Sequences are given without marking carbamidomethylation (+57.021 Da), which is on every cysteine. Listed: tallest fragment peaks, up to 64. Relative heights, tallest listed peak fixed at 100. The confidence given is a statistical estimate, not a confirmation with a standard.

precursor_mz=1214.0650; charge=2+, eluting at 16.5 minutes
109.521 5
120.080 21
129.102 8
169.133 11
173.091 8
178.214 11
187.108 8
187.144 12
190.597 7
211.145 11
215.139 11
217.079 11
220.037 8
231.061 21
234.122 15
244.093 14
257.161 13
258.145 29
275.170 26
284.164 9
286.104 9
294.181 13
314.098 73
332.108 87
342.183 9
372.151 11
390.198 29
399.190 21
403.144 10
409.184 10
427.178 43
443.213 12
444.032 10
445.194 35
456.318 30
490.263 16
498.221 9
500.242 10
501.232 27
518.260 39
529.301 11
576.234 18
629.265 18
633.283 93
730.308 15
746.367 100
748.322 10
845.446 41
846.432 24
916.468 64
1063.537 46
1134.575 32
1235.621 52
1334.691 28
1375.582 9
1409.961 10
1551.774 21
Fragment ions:
275.170	y2
390.198	y3
518.260	y4
633.283	y5
746.367	y6
845.446	y7
916.468	y8
1063.537	y9
1134.575	y10
1235.621	y11
1334.691	y12
231.061	b2
332.108	b3
445.194	b4
576.234	b5
748.322	b7
129.102	y1-H2O
257.161	y2-H2O
258.145	y2-NH3
500.242	y4-H2O
501.232	y4-NH3
314.098	b3-H2O
427.178	b4-H2O
629.265	b6-H2O
730.308	b7-H2O
173.091	internal-AT
187.144	internal-TI-CO
215.139	internal-TI
217.079	internal-DT
244.093	internal-DQ
372.151	internal-QDQ
120.080	immonium F
Peptide call: DDTIMATESEVTAFAVLDQDQK, 99%
PTMs: none
Mass error: -0.2 ppm
Matched intensity: 77%
Backbone bonds with an ion: 16 of 21
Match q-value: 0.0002
Neutral mass: 2426.115 Da
Order not fixed by the main ion series: A6-T7, E8-E10, Q21-K22

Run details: The proteins had been digested by trypsin. Acquired on Orbitrap Fusion Lumos.